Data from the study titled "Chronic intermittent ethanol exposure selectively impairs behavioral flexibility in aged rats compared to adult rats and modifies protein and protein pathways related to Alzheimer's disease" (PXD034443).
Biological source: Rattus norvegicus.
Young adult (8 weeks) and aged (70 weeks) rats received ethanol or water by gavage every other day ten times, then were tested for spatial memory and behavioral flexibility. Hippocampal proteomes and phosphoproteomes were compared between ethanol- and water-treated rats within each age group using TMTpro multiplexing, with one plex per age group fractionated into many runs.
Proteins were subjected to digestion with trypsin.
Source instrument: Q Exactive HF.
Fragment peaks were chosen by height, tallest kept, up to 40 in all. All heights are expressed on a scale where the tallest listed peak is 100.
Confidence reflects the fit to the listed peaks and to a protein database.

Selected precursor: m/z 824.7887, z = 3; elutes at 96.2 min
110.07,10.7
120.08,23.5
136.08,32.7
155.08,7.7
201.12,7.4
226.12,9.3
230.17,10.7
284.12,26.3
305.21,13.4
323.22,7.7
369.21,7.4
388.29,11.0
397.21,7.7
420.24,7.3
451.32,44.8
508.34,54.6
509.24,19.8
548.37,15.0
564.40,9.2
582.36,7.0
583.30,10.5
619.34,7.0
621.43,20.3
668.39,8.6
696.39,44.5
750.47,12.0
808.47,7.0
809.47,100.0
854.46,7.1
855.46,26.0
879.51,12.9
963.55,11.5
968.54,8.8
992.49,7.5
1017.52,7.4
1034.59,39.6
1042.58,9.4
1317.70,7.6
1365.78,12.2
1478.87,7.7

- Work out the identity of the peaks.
  451.32 [y1], 508.34 [y2], 621.43 [y3], 750.47 [y4], 879.51 [y5], 1042.58 [y6], 420.24 [b1], 583.30 [b2], 696.39 [b3], 809.47 [b4], 963.55 [b6], 1034.59 [b7], 1317.70 [b10], 668.39 [a3], 155.08 [internal PG], 226.12 [internal PGA], 284.12 [internal PAD], 397.21 [internal PADL], 509.24 [internal PGAPAD], 136.08 [imm(Y)], 305.21 [whole tag]

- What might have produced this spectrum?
  [TMTpro]-DYLLPGAPADLYEELGK[TMTpro]
Confidence: 99%
Lower-ranked matches: none

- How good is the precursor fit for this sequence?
  Error -0.1 ppm vs. calculated m/z 824.7888.

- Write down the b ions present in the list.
  b1, b2, b3, b4, b6, b7 and b10.

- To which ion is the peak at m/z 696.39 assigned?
  The peak at m/z 696.39 is the ion b3, which here means the first 3 residues (DYL), charge 1+.